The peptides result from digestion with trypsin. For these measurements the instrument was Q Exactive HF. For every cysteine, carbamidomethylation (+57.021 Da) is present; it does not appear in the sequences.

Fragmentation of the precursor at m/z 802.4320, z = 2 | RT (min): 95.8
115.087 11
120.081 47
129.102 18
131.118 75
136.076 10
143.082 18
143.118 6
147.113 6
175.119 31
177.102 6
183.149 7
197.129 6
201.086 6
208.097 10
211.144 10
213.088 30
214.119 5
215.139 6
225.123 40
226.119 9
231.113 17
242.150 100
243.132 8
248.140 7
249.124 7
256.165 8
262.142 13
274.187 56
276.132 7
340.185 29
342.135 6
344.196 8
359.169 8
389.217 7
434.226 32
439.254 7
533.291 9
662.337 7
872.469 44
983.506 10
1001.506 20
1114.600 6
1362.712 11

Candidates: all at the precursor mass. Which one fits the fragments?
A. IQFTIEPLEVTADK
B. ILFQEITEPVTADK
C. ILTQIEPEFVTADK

A (IQFTIEPLEVTADK).

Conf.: very strong
Assigned peaks: 242.150 (b(2)); 120.081 (imm. F); 872.469 (y(8)); 225.123 (b(2)-NH3); 434.226 (y(4)); 340.185 (int IEP); 1001.506 (y(9)); 129.102 (y(1)-H2O); 231.113 (int FT-H2O); 262.142 (y(2)); 1362.712 (y(12)); 983.506 (y(9)-H2O); 211.144 (int PL); 533.291 (y(5)); 243.132 (int IE); 249.124 (int FT); 389.217 (b(3)); 662.337 (y(6)); 183.149 (int PL-CO); 248.140 (int QF-CO); 276.132 (int QF); 439.254 (int PLEV); 215.139 (int TI); 1114.600 (y(10)); 147.113 (y(1)); 197.129 (int TI-H2O)